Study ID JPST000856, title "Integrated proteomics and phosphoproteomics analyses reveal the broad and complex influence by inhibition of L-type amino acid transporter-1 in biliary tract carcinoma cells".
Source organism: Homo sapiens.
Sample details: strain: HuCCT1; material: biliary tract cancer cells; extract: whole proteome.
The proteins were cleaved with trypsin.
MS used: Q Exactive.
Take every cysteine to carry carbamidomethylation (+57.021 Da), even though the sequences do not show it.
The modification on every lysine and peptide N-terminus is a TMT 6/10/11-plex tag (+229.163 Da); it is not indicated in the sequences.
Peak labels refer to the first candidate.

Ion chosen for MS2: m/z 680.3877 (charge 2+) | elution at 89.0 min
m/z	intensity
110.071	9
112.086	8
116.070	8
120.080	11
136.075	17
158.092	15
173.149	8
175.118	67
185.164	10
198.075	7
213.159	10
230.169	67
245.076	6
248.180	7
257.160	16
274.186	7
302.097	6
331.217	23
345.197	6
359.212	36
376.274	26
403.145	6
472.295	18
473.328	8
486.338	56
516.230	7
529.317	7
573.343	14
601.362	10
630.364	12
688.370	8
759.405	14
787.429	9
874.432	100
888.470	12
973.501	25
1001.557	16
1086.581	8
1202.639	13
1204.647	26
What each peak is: imm. R-NH3 112.086, y1-NH3 158.092, y1 175.118, internal-VL-CO 185.164, internal-VL 213.159, intact tag 230.169, internal-ED 245.076, y2-NH3 257.160, y2 274.186, internal-GED 302.097, a1 331.217, b1 359.212, internal-TGED 403.145, b2 472.295, y4 486.338, b3 573.343, y5 601.362, b4 630.364, b5 759.405, y7 787.429, b6 874.432, y8 888.470, b7 973.501, y9 1001.557, b8 1086.581
Leading candidate: ELTGEDVLVR, probability 0.99
PTMs: only the fixed ones
Formula: C56[13C]4H103N14[15N]O20
Precursor error: +0.0 ppm
Intensity explained: 77%
Bond coverage: 9 of 9
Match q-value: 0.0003
Protein: 26S proteasome non-ATPase regulatory subunit 5 (PSMD5, Q16401)
Taxon: Homo sapiens
Precursor neutral mass: 1358.761 Da